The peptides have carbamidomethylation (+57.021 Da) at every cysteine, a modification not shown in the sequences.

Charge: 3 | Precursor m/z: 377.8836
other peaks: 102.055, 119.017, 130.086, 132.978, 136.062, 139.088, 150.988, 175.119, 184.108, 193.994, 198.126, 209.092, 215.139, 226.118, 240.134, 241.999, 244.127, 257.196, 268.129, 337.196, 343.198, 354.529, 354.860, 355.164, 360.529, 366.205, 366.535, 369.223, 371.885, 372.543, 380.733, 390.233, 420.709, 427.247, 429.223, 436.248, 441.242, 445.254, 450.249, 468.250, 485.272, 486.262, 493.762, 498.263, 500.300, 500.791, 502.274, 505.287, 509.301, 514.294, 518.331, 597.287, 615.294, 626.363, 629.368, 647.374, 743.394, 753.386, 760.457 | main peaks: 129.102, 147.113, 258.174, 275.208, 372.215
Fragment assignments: 129.102 [y1-H2O] | 275.208 [y2] | 147.113 [y1] | 509.301 [y8^2+] | 130.086 [y1-NH3] | 226.118 [b2-NH3] | 436.248 [y7-H2O^2+] | 390.233 [y3] | 429.223 [b7^2+] | 371.885 [precursor-H2O^3+] | 518.331 [y4] | 445.254 [y7^2+] | 102.055 [imm(E)] | 597.287 [b5-NH3] | 647.374 [y5] | 760.457 [y6] | 500.300 [y8-H2O^2+] | 420.709 [b7-NH3^2+] | 257.196 [y2-H2O] | 500.791 [y8-NH3^2+] | 485.272 [b4] | 468.250 [b4-NH3] | 629.368 [y5-H2O] | 355.164 [b3-NH3] | 380.733 [y6^2+]
Best hit: NKEIEKDKK, probability 99%
Calculated monoisotopic mass: 1130.6295 Da
Error: -0.5 ppm
Bonds covered: 8 of 8
Species: Homo sapiens
Neutral mass: 1130.629 Da

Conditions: In terms of species, the sample is from Homo sapiens. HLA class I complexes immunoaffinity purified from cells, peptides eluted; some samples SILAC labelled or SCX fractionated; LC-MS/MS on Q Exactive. Conditions of this sample: strain: HCC1937; material: cells; extract: HLA class I bound peptides (immunoprecipitation); method: Q Exactive. Fragmentation = HCD.